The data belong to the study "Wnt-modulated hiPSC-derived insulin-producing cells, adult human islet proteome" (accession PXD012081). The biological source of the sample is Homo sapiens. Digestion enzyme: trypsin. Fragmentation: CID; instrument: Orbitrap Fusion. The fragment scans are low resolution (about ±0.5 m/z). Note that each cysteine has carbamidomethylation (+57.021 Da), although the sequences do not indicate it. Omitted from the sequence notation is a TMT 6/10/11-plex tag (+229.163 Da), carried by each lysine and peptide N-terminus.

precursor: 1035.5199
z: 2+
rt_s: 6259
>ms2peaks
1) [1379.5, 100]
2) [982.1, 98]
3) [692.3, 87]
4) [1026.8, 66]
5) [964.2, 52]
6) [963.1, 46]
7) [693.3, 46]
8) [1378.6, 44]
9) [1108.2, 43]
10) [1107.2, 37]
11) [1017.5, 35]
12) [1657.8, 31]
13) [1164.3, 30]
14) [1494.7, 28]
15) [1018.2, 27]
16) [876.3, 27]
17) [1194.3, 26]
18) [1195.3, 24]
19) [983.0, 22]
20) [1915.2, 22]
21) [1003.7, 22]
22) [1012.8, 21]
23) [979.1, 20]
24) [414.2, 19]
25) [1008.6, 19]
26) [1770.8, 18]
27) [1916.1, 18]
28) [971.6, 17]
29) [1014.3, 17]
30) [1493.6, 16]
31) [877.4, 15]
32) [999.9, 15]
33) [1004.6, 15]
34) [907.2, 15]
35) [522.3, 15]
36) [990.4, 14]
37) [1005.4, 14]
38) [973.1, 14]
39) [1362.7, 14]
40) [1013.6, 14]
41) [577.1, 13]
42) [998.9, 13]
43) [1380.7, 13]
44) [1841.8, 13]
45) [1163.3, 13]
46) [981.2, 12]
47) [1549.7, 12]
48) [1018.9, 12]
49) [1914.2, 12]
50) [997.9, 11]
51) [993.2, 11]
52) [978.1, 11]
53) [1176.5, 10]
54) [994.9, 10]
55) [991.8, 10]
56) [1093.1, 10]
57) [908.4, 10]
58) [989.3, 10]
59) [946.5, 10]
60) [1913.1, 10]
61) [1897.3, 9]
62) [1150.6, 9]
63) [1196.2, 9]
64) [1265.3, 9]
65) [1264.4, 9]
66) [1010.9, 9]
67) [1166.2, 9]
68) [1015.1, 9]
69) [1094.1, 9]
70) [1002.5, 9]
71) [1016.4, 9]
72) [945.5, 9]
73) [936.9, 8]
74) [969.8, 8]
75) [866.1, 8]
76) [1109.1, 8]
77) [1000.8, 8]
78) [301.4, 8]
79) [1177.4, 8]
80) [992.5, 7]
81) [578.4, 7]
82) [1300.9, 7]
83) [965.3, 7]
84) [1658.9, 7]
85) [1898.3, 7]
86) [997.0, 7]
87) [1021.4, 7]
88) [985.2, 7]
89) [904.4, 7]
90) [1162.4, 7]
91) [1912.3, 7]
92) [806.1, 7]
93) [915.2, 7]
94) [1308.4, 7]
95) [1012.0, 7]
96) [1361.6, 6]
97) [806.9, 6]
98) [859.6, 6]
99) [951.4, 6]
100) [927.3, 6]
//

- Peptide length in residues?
  Residue count: 16.

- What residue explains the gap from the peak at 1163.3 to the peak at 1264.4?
  The residue matching the gap of 101.1 is threonine (T), residue mass 101.0.

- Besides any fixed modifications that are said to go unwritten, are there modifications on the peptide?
  Negative.

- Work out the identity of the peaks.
  y4: 522.3
y7 +PQE: 876.3
y8 +S: 963.1
y10 +AE: 1163.3
y11 +T: 1264.4
y12 +N: 1378.6
y13 +D: 1493.6
b2 +AL: 414.2
b3 +Y: 577.1
b4 +D: 692.3
b5 +N: 806.1
b6 +T: 907.2
b7 +A: 978.1
b8 +E: 1107.2
b9 +S: 1194.3
y12-NH3: 1361.6
b9-H2O: 1176.5
parent-H2O++: 1026.8
b4 isotope: 693.3
y7 isotope: 877.4
b6 isotope: 908.4
b9 isotope: 1195.3

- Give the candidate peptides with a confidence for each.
  ALYDNTAESPQELSFR (firm, 99%)

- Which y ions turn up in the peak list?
  y4, y7, y8, y10, y11, y12 and y13.

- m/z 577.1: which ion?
  m/z 577.1 = b3; the first 3 residues (ALY), charge 1+.

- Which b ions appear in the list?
  b2, b3, b4, b5, b6, b7, b8 and b9.